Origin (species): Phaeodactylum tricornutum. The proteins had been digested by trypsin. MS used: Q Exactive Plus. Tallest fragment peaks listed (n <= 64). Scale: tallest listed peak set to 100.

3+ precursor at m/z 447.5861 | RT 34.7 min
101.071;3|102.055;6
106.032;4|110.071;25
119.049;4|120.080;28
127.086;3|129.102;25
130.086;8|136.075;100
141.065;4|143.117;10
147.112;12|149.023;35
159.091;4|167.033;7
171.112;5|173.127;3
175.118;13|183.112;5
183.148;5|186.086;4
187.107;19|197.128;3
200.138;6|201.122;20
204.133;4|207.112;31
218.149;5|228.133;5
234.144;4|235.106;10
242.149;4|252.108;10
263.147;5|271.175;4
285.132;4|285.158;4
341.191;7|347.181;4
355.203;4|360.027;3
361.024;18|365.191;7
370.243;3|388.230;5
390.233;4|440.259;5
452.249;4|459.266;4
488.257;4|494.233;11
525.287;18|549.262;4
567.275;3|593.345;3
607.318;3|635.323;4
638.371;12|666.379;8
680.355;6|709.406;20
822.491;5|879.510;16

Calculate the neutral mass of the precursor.
Neutral mass = 3 × (m/z − 1.00728) = 1339.736 Da.

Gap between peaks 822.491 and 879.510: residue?
The match is glycine (G): gap 57.019, residue mass 57.021.

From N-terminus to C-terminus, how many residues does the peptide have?
13 residues long.

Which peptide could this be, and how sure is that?
YAGGIGLAIHNVR (0.99)

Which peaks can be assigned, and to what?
{"Y immonium": 136.075, "a_2+": 207.112, "H immonium": 110.071, "y_6+": 709.406, "y_4+": 525.287, "y_8+": 879.510, "y_1+": 175.118, "y_5+": 638.371, "GI-CO internal": 143.117, "b_2+": 235.106, "HN internal": 252.108, "IHN internal": 365.191, "y_8++": 440.259, "GGI internal": 228.133, "y_3+": 388.230, "GI internal": 171.112, "y_7+": 822.491, "y_4++": 263.147, "GLA internal": 242.149, "y_6++": 355.203, "AGG internal": 186.086}

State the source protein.
Ribonucleoside-diphosphate reductase (PHATRDRAFT_42726, B7FPB6), residues 246 to 258.

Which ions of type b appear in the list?
b2.

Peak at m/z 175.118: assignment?
You are looking at y_1+ at m/z 175.118, which corresponds to the last residue (R), charge 1+.

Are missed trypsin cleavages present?
Zero missed sites.